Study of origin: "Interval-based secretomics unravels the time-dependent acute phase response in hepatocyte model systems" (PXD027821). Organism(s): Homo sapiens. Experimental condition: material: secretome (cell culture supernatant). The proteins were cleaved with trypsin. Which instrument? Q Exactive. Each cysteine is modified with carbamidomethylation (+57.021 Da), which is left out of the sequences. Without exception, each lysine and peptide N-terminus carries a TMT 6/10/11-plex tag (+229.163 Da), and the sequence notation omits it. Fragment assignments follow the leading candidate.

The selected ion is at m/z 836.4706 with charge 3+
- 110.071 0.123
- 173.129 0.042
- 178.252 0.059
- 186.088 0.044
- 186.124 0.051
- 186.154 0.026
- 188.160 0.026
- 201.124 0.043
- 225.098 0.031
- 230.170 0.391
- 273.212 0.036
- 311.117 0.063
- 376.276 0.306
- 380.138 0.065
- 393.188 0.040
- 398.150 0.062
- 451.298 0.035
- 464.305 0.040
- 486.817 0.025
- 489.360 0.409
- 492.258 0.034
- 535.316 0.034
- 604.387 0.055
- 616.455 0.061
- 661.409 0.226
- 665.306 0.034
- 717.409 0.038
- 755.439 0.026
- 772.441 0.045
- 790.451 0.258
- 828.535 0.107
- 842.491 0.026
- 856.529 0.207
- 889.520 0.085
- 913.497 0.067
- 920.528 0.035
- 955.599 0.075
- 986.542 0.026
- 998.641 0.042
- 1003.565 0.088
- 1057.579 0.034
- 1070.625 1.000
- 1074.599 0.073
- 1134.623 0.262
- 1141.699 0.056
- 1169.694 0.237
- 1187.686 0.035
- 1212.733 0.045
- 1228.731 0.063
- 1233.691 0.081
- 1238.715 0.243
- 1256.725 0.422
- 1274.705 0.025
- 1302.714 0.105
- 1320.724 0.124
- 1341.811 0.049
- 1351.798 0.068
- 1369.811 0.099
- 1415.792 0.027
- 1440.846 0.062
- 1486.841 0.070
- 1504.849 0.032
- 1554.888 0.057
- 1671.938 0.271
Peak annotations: int(SL-CO) = 173.129, int(AN) = 186.088, int(SL) = 201.124, tag ion = 230.170, y1+ = 376.276, y2+ = 489.360, y3+ = 604.387, y4+ = 661.409, b9++ = 717.409, y5-H2O+ = 772.441, y5+ = 790.451, b4-CH4SO+ = 856.529, y6+ = 889.520, b4+ = 920.528, b5-CH4SO+ = 955.599, y7-NH3+ = 986.542, y7+ = 1003.565, y8-NH3+ = 1057.579, b6-CH4SO+ = 1070.625, y8+ = 1074.599, b6+ = 1134.623, b7-CH4SO+ = 1169.694, y9+ = 1187.686, b7+ = 1233.691, b8-CH4SO+ = 1256.725, y10+ = 1274.705, b8-H2O+ = 1302.714, b8+ = 1320.724, b9-CH4SO+ = 1369.811, b9-H2O+ = 1415.792, b10-CH4SO+ = 1440.846, b10-H2O+ = 1486.841, b10+ = 1504.849, b11-CH4SO+ = 1554.888
Shortlist:
  M(+15.99)KGEVDVSLANVEGDLK (very strong)
Theoretical neutral mass: 2506.3921 Da
Share of listed intensity explained: 73%
Protein: Neuroblast differentiation-associated protein AHNAK (AHNAK, Q09666)
Protein positions: 3233-3249
Precursor neutral mass: 2506.390 Da
Order not shown by the fragments: M1-E4, V5-D6